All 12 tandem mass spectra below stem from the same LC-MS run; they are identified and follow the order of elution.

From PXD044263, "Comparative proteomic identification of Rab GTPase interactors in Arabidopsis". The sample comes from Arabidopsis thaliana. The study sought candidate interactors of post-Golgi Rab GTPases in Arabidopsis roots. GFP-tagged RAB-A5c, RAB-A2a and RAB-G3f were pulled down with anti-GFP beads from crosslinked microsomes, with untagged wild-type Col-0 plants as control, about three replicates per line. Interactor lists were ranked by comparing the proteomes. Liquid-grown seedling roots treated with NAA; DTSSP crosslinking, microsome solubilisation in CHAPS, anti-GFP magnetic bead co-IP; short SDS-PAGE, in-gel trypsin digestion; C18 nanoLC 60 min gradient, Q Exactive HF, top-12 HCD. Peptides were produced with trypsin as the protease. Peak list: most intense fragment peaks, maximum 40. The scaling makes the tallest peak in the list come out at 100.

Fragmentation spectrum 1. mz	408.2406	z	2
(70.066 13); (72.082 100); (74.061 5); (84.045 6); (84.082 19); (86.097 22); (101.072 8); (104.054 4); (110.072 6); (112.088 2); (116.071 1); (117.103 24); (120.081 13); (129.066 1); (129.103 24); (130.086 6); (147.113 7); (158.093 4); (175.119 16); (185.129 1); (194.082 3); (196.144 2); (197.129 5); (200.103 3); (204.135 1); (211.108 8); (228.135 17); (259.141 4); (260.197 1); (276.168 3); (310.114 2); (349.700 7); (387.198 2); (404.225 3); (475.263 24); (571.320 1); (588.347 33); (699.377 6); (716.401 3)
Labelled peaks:
72.082,imm(V)
588.347,y5+
475.263,y4+
86.097,imm(L/I)
228.135,b2+
175.119,y1+
211.108,b2-NH3+
101.072,imm(Q)
349.700,y6-H2O++
84.045,imm(Q-NH3)
699.377,y6-NH3+
74.061,imm(T)
259.141,y2-NH3+
158.093,y1-NH3+
276.168,y2+
404.225,y3+
200.103,internal-AQ
716.401,y6+
112.088,imm(R-NH3)
387.198,y3-NH3+
571.320,y5-NH3+
185.129,internal-IA
Suggested sequence: VQIAQTR
Estimated probability: 0.99
Molecular formula: C34H62N12O11
Precursor error: +0.7 ppm
Bonds covered: 6 of 6
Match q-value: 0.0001
Order not fixed by the main ion series: none

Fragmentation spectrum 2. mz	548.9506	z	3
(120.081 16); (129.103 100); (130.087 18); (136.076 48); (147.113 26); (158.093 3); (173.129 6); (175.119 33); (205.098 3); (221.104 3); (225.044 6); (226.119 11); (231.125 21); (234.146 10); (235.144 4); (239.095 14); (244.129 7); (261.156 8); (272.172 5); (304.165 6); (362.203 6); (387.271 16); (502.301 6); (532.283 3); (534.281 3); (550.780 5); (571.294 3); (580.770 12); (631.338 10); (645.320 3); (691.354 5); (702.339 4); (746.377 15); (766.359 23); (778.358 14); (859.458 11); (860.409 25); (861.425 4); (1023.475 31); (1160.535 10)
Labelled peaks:
136.076,imm(Y)
175.119,y1+
1023.475,y8+
860.409,y7+
387.271,y3+
746.377,y6+
580.770,y9++
631.338,y5+
1160.535,y9+
502.301,y4+
702.339,y11++
158.093,y1-NH3+
Suggested sequence: IKDKHYNDEDVIR
Estimated probability: 0.99
Molecular formula: C71H113N21O24
Precursor error: +2.0 ppm
Bonds covered: 9 of 12
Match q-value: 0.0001
Order not fixed by the main ion series: I1-K2, D3-K4, V11-I12

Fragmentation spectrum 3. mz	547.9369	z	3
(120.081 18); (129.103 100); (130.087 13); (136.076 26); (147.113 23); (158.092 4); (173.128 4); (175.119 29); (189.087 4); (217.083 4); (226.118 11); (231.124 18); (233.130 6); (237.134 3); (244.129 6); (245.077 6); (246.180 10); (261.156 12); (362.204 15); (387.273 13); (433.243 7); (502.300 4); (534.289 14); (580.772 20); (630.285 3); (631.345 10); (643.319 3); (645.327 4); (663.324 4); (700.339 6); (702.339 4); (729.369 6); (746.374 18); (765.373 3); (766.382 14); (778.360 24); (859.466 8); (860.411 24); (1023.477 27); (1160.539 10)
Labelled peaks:
129.103,y1-H2O+
136.076,imm(Y)
860.411,y8-NH3+
778.360,y7+
147.113,y1+
362.204,y3+
534.289,y5+
130.087,y1-NH3+
261.156,y2+
433.243,y4+
244.129,y2-NH3+
645.327,y6-H2O+
663.324,y6+
189.087,b2+
765.373,b7+
Suggested sequence: TSKPYSTVDETATNK
Estimated probability: 0.99
Molecular formula: C69H112N18O28
Precursor error: -0.3 ppm
Bonds covered: 9 of 14
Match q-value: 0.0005
Order not fixed by the main ion series: T1-S2, K3-T7

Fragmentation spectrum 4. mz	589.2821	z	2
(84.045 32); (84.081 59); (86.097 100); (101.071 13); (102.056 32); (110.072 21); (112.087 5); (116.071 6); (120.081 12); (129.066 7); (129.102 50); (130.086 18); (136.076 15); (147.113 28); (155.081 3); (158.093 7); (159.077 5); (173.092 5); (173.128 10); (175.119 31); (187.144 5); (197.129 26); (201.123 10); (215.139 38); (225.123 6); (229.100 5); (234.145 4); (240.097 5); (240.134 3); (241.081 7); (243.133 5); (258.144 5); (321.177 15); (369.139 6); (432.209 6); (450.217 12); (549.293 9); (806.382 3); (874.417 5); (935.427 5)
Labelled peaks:
86.097,imm(L/I)
84.081,imm(K-NH3)
129.102,y1-H2O+
215.139,a2+
102.056,a1+
84.045,imm(E-H2O)
147.113,y1+
130.086,y1-NH3+
321.177,y3+
101.071,imm(Q)
450.217,y4+
549.293,y5+
225.123,b2-H2O+
432.209,y4-H2O+
935.427,y8+
243.133,b2+
234.145,y2+
806.382,y7+
Suggested sequence: ELEEQVESSK
Estimated probability: 0.99
Molecular formula: C48H80N12O22
Precursor error: -1.2 ppm
Bonds covered: 7 of 9
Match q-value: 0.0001
Order not fixed by the main ion series: E1-L2, E4-Q5

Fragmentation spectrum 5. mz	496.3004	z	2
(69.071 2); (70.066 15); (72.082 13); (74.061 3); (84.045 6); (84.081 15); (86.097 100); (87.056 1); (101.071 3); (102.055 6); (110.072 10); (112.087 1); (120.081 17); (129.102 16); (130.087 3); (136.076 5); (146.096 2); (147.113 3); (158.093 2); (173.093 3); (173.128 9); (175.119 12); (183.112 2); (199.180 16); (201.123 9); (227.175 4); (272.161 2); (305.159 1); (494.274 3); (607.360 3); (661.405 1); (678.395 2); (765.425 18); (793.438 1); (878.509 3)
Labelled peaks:
86.097,imm(L/I)
765.425,y7+
120.081,imm(F)
199.180,a2+
175.119,y1+
201.123,internal-LS
173.128,internal-LS-CO
227.175,b2+
494.274,y4+
74.061,imm(T)
173.093,internal-AT
878.509,y8+
607.360,y5+
272.161,internal-LSA
678.395,y6+
183.112,internal-LS-H2O
158.093,y1-NH3+
112.087,imm(R-NH3)
305.159,y2-NH3+
Suggested sequence: ILSALATFR
Estimated probability: 0.99
Molecular formula: C46H78N12O12
Precursor error: +0.0 ppm
Bonds covered: 6 of 8
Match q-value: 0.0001
Order not fixed by the main ion series: A6-F8

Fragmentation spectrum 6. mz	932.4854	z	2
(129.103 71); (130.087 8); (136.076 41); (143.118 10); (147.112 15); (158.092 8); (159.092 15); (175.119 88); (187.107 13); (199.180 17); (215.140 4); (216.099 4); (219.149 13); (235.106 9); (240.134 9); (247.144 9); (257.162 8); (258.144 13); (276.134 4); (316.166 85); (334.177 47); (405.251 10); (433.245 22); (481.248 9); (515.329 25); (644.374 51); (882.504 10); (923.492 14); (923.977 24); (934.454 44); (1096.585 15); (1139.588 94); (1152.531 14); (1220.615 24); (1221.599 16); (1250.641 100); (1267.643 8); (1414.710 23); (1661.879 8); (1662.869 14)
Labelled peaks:
1139.588,y10-NH3+
175.119,y1+
316.166,b3-H2O+
644.374,y5+
334.177,b3+
515.329,y4+
923.977,prec-NH3++
1220.615,b11+
1414.710,y12-NH3+
433.245,b4+
923.492,prec-H2O++
187.107,b2+
219.149,internal-FV-CO
405.251,a4+
481.248,internal-SFVF
247.144,internal-FV
235.106,internal-SF
1267.643,y11-NH3+
158.092,y1-NH3+
257.162,y2-NH3+
276.134,internal-FQ
Suggested sequence: VSFVFQPSGRDELQVR
Estimated probability: 0.90
Molecular formula: C83H130N24O25
Precursor error: -4.1 ppm
Bonds covered: 6 of 15
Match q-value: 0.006
Order not fixed by the main ion series: V1-S2, F5-D11, L13-V15

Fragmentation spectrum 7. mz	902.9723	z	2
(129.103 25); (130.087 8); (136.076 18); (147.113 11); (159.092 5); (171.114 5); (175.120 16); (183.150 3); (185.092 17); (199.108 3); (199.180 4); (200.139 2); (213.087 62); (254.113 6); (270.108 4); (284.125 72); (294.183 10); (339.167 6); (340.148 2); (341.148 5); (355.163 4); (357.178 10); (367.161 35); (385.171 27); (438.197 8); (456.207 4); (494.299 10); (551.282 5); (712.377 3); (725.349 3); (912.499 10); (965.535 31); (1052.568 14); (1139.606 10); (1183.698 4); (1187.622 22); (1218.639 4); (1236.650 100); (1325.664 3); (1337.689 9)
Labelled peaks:
1236.650,y12+
284.125,internal-APD
965.535,y9+
385.171,internal-PDAT
129.103,y1-H2O+
1052.568,y10+
147.113,y1+
294.183,y2+
1139.606,y11+
357.178,internal-ATPS
494.299,y4+
1337.689,y13+
130.087,y1-NH3+
551.282,b6-H2O+
355.163,internal-APDA
1218.639,y12-H2O+
Suggested sequence: IAPDATPSSPSSSLSLFK
Estimated probability: 0.90
Molecular formula: C80H129N19O28
Precursor error: +2.5 ppm
Bonds covered: 8 of 17
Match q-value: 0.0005
Order not fixed by the main ion series: I1-A5, P10-L14, S15-L16

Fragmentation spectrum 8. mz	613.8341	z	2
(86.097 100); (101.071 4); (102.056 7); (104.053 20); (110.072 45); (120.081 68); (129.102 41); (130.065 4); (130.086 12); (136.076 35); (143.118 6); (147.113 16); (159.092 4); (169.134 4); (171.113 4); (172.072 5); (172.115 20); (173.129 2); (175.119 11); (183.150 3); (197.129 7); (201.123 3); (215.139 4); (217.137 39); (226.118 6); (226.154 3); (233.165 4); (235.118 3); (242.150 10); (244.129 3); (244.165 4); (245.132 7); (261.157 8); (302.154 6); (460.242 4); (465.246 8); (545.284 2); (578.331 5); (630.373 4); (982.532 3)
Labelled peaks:
86.097,imm(L/I)
120.081,imm(F)
129.102,y1-H2O+
217.137,a2+
136.076,imm(Y)
104.053,imm(M)
147.113,y1+
130.086,y1-NH3+
242.150,internal-LGA
465.246,y4+
261.157,y2+
245.132,b2+
302.154,b3+
143.118,internal-LG-CO
578.331,y5+
171.113,internal-LG
244.129,y2-NH3+
982.532,y9+
Suggested sequence: MLGALYLGFNK
Estimated probability: 0.99
Molecular formula: C58H91N13O14S
Precursor error: +0.6 ppm
Bonds covered: 6 of 10
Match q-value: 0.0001
Order not fixed by the main ion series: M1-L2, A4-Y6, G8-F9

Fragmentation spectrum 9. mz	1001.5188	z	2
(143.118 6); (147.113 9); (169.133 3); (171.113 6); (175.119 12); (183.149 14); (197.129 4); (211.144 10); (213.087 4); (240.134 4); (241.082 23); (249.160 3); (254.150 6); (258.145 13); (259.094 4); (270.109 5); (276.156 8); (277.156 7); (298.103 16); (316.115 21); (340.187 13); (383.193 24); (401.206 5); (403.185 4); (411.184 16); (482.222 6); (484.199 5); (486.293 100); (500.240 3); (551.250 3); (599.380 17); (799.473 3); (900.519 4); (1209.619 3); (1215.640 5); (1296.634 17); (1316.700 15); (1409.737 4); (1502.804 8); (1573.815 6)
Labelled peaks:
486.293,y4+
241.082,b2-H2O+
316.115,b3+
599.380,y5+
298.103,b3-H2O+
411.184,b4-H2O+
1316.700,y12+
183.149,internal-LP-CO
340.187,internal-ELP
258.145,y2-H2O+
211.144,internal-LP
147.113,y1+
1502.804,y14+
276.156,y2+
143.118,internal-GL-CO
1573.815,y15+
171.113,internal-GL
482.222,b5-H2O+
1215.640,y11+
900.519,y8+
259.094,b2+
403.185,internal-SVTD
500.240,b5+
Suggested sequence: EEGLASVTDVTTAELPLEK
Estimated probability: 0.99
Molecular formula: C86H144N20O34
Precursor error: +3.8 ppm
Bonds covered: 11 of 18
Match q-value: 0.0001
Order not fixed by the main ion series: S6-V7, D9-T11, T12-E14, P16-L17

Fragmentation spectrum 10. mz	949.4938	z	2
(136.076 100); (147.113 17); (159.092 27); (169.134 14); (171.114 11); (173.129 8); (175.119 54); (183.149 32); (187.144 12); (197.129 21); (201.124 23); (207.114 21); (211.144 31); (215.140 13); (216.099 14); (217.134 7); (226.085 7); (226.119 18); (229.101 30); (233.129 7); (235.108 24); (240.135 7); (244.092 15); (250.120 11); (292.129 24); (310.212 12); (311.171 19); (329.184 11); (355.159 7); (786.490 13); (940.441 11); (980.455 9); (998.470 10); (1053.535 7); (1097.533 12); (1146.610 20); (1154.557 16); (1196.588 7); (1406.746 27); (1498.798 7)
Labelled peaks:
136.076,imm(Y)
1406.746,y12+
197.129,b2-H2O+
311.171,b3-H2O+
147.113,y1+
215.140,b2+
1097.533,y9+
310.212,internal-PLV
187.144,a2+
329.184,b3+
998.470,y8+
980.455,y8-H2O+
Suggested sequence: LTNYPLVVEYLDTETK
Estimated probability: 0.90
Molecular formula: C87H136N18O29
Precursor error: +0.5 ppm
Bonds covered: 6 of 15
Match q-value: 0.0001
Order not fixed by the main ion series: L1-T2, P5-V7, E9-T15

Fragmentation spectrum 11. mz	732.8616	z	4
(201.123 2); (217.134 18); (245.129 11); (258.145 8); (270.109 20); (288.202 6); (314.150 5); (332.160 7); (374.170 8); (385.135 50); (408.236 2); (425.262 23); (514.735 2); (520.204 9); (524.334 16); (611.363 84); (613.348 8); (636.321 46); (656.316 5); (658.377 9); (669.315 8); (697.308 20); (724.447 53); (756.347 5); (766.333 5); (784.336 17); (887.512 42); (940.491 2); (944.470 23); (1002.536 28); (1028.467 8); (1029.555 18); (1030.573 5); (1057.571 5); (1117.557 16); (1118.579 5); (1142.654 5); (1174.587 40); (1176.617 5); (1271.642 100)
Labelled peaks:
1271.642,y11+
611.363,y5+
724.447,y6+
385.135,internal-PGDD
636.321,y11++
887.512,y7+
1174.587,y10+
1002.536,y8+
425.262,y3+
270.109,internal-PGD
697.308,internal-PFEWH
217.134,internal-PF-CO
524.334,y4+
1117.557,y9+
245.129,internal-PF
258.145,b3+
374.170,internal-PFE
332.160,internal-SPF
288.202,y2+
314.150,internal-SPF-H2O
201.123,internal-SI
408.236,y3-NH3+
Suggested sequence: AVSPFEWHPFSITSAPGDDYLSVHIR
Estimated probability: 0.90
Molecular formula: C136H194N34O39
Precursor error: -2.4 ppm
Bonds covered: 11 of 25
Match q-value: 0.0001
Order not fixed by the main ion series: A1-S3, P4-A15, I25-R26

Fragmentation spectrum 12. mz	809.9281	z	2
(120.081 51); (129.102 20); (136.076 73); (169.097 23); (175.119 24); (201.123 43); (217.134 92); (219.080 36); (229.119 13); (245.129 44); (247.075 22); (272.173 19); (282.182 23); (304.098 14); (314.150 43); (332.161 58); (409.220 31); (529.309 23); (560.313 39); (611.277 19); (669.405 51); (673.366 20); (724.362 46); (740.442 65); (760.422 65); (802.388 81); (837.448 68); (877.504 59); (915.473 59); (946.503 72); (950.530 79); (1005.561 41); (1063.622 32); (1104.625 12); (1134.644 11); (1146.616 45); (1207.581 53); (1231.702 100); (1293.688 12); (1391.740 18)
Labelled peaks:
946.503,y8+
760.422,y7+
332.161,internal-PFS
120.081,imm(F)
1146.616,y10+
201.123,a2+
314.150,internal-PFS-H2O
129.102,y1-H2O+
229.119,b2+
1293.688,y11+
Suggested sequence: VEPFSIWSIGNELK
Estimated probability: 0.90
Molecular formula: C76H115N17O22
Precursor error: +0.9 ppm
Bonds covered: 5 of 13
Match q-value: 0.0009
Order not fixed by the main ion series: V1-E2, S5-I6, S8-K14
Likely also present: RGC[+57.0215]SVIELYELVQHAGNILPR [z=3] - y1+ 175.119, y2+ 272.173, y6+ 669.405, y7+ 740.442, b7+ 802.388, y8+ 877.504, b8+ 915.473, y9+ 1005.561, y10+ 1104.625, b10+ 1207.581